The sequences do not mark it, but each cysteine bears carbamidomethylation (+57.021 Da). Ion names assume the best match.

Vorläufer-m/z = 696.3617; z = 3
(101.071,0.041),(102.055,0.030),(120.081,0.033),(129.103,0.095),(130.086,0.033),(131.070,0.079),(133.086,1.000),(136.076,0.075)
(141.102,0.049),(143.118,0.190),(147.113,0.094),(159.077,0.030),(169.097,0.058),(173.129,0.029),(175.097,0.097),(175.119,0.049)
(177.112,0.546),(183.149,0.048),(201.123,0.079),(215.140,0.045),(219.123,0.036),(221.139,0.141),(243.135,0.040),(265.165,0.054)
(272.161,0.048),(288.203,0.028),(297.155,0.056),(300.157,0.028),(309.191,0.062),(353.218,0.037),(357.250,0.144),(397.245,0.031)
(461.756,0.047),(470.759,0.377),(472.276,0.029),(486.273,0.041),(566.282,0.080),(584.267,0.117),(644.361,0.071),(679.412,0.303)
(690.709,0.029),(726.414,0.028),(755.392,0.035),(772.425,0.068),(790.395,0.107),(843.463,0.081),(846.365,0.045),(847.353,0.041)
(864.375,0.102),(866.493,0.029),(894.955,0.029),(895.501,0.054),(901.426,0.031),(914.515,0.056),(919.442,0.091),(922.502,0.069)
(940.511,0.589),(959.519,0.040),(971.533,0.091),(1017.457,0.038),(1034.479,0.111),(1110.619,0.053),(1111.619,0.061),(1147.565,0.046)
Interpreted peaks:
y1 +K	147.113
y3 +PI	357.250
y4 +D	472.276
y6 +TA	644.361
y7 +Q	772.425
y8 +A	843.463
y9 +P	940.511
y9++	470.759
y11 +GL	1110.619
b2 +VT	201.123
b3 +A	272.161
b8	864.375
b10 +IG	1034.479
b11 +L	1147.565
y1-H2O	129.103
y1-NH3	130.086
y7-NH3	755.392
y9-H2O	922.502
y9-H2O++	461.756
b8-H2O	846.365
b8-NH3	847.353
b10-NH3	1017.457
a2	173.129
internal PAQ	297.155
internal PAQTAD	584.267
Imm-Q	101.071
Imm-E	102.055
Imm-Y	136.076
y11 13C	1111.619
First choice: VTAENEYGIGLPAQTADPIK
Certainty: 0.99
Also possible: none
Elemental formula: C92H147N23O32 | Share of listed intensity explained: 42% | From protein: Titin (TTN, Q8WZ42) | Neutral mass: 2086.063 Da

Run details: Source species: Homo sapiens. The sample: clinical group: histologically normal; time: adult; material: heart; extract: SDS-PAGE gel protein fractionation; method: gel fractionation, LTQ Orbitrap Velos; fraction: 02. Enzyme used for proteolysis: trypsin. How were the ions fragmented? By HCD.